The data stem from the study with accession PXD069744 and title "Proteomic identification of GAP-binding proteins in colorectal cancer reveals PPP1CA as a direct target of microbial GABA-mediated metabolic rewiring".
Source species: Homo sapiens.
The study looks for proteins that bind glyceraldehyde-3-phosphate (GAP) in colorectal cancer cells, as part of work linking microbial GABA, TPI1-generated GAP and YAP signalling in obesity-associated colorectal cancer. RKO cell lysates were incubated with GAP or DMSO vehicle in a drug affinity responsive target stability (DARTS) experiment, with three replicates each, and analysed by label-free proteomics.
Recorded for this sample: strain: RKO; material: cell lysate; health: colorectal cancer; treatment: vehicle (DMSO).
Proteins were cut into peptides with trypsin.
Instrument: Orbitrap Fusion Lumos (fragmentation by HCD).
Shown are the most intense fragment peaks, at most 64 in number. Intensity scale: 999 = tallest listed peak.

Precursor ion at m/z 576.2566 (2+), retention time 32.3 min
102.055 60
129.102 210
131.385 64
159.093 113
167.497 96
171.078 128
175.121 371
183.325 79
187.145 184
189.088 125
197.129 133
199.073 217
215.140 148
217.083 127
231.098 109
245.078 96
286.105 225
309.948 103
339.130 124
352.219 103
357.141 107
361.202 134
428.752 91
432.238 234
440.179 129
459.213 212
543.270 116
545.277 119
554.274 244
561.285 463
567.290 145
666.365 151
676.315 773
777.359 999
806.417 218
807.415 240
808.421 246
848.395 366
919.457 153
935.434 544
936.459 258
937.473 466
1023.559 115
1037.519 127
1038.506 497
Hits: {"ESSATDEAWR": "99%"}
Modified residues: none
Elemental formula: C47H70N14O20
Calculated mass: 1150.4891 Da
Precursor mass error: +8.3 ppm
Matched intensity: 53%
Backbone bonds with an ion: 8 of 9
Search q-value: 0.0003
Source protein: Nuclear pore complex protein Nup160 (NUP160, Q12769)
Protein's organism: Homo sapiens
Precursor neutral mass: 1150.499 Da
Identified fragments: 102.055 (a1), 159.093 (immonium W), 175.121 (y1), 189.088 (a2), 199.073 (b2-H2O), 217.083 (b2), 245.078 (int DE), 286.105 (b3-H2O), 357.141 (b4-H2O), 361.202 (y2), 432.238 (y3), 459.213 (y8-H2O^2+), 543.270 (y4-H2O), 561.285 (y4), 676.315 (y5), 777.359 (y6), 848.395 (y7), 935.434 (y8)